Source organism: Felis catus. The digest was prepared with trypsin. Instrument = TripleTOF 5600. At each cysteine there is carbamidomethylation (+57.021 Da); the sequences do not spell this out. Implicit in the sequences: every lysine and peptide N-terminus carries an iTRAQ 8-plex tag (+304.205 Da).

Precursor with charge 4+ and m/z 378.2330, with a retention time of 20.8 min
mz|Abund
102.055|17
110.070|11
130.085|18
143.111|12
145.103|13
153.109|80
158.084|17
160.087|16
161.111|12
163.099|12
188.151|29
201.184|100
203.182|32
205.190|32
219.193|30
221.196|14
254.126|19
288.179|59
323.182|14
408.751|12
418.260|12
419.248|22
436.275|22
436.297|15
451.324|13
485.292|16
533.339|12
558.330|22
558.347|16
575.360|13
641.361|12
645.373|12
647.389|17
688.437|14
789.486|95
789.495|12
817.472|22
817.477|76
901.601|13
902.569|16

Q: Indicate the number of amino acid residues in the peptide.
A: Peptide length = 7 residues.

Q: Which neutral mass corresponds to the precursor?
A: Mass (neutral) 1508.903 Da, computed as (m/z − 1.00728) × 4.

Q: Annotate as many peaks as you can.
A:
  451.324 y1
  419.248 b1
  575.360 b2
  288.179 b2++
  688.437 b3
  817.477 b4
  558.330 b2-NH3
  789.486 a4
  102.055 E immonium

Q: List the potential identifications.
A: NRLELEK [98%]